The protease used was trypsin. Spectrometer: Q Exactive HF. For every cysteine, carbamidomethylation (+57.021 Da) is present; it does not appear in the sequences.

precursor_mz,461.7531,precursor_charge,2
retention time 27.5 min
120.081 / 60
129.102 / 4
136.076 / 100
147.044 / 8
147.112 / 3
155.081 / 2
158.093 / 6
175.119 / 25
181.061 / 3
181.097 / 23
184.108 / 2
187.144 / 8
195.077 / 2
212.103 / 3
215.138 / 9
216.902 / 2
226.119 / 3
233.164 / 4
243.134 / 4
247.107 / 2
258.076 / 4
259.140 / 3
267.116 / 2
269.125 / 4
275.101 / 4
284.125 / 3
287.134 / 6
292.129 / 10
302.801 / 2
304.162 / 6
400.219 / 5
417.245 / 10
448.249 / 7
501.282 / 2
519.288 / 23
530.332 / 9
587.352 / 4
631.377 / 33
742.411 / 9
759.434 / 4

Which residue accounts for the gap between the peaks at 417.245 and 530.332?
The spacing comes out at 113.087. That corresponds to leucine or isoleucine (L/I), residue mass 113.084.

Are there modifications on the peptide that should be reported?
None.

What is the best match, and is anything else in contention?
1. YQTIIER (very high, 99%)

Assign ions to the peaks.
136.076 = Imm-Y; 631.377 = y5; 175.119 = y1; 417.245 = y3; 292.129 = b2; 215.138 = TI internal; 742.411 = y6-NH3; 530.332 = y4; 187.144 = TI-CO internal; 158.093 = y1-NH3; 287.134 = y2-NH3; 304.162 = y2; 400.219 = y3-NH3; 243.134 = IE internal; 759.434 = y6; 275.101 = b2-NH3

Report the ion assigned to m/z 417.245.
m/z 417.245 is y3: the last 3 residues (IER), charge 1+.

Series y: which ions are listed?
y1, y2, y3, y4, y5 and y6.

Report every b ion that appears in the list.
b2.

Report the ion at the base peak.
Peak m/z 136.076 -> Imm-Y: the immonium ion of tyrosine.